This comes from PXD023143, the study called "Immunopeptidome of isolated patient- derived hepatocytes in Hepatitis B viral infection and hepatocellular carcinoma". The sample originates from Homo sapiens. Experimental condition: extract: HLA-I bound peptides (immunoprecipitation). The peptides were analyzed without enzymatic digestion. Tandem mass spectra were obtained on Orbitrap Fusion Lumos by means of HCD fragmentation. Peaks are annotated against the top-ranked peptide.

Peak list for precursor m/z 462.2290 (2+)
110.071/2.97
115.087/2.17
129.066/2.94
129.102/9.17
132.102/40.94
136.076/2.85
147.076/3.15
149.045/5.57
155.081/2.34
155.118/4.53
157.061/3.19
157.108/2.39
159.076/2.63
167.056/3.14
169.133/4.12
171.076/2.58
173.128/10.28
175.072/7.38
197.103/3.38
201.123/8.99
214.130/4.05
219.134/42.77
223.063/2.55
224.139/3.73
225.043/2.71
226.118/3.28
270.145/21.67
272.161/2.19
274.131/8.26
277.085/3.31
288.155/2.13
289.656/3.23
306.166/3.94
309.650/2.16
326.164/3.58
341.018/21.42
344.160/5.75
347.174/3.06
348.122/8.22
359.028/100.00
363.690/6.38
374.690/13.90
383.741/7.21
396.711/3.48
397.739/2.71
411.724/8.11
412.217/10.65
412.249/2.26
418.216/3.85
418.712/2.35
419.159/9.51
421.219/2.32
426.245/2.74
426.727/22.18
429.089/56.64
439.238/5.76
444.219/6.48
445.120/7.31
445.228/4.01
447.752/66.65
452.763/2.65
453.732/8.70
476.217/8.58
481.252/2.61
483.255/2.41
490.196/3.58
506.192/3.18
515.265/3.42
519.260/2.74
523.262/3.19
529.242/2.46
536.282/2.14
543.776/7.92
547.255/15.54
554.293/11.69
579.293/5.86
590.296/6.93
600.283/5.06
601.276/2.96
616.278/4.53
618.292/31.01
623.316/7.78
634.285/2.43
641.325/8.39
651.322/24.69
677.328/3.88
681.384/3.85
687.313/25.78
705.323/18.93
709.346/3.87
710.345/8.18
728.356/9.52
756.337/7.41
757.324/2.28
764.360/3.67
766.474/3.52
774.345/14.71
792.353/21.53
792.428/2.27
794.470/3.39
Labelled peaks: 132.10 (y1 +L), 219.13 (y2 +S), 306.17 (y3 +S), 347.17 (b3 +KAM[+15.9949]), 476.22 (b4 +E), 547.26 (b5 +A), 274.13 (b5(2+)), 618.29 (b6 +A), 309.65 (b6(2+)), 705.32 (b7 +S), 792.35 (b8 +S), 201.12 (y2-H2O), 288.16 (y3-H2O), 412.22 (b4-CH4SO), 483.26 (b5-CH4SO), 529.24 (b5-H2O), 554.29 (b6-CH4SO), 600.28 (b6-H2O), 641.33 (b7-CH4SO), 687.31 (b7-H2O), 344.16 (b7-H2O(2+)), 728.36 (b8-CH4SO), 774.35 (b8-H2O), 519.26 (a5), 590.30 (a6), 677.33 (a7), 764.36 (a8), 348.12 (internal AM[+15.9949]E), 419.16 (internal AM[+15.9949]EA)
Suggested sequence: KAM[+15.9949]EAASSL 0.99
Chemical formula: C37H66N10O15S
Error: +0.5 ppm
Intensity explained: 36%
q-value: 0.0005
Organism: Homo sapiens
Measured neutral mass: 922.443 Da